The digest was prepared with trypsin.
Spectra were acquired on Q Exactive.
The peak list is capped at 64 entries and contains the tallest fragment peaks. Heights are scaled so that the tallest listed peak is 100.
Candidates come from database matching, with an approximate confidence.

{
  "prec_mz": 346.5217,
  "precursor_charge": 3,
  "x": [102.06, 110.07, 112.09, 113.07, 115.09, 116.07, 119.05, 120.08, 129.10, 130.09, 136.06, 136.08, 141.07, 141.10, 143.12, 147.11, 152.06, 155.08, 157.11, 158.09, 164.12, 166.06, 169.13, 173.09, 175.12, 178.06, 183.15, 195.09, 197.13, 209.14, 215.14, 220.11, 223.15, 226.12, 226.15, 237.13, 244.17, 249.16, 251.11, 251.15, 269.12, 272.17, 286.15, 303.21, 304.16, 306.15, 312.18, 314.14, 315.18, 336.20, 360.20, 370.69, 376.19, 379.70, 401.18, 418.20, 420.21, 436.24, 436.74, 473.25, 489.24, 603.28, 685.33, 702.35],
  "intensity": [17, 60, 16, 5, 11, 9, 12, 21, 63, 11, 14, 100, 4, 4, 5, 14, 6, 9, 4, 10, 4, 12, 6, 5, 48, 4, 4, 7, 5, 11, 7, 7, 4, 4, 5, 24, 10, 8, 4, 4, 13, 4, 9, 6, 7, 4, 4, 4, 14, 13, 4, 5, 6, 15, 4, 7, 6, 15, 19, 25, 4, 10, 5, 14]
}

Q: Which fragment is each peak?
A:
mz,ion
175.12,y(1)
304.16,y(2)
418.20,y(3)
489.24,y(4)
603.28,y(5)
702.35,y(6)
420.21,y(7)(2+)
336.20,b(3)
157.11,y(1)-H2O
158.09,y(1)-NH3
286.15,y(2)-H2O
401.18,y(3)-NH3
685.33,y(6)-NH3
102.06,Imm-E
110.07,Imm-H
112.09,Imm-R-NH3

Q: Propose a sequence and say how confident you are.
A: VVHVNANER (high)

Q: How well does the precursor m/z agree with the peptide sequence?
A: Against the calculated m/z of 346.5211, the error is +1.8 ppm.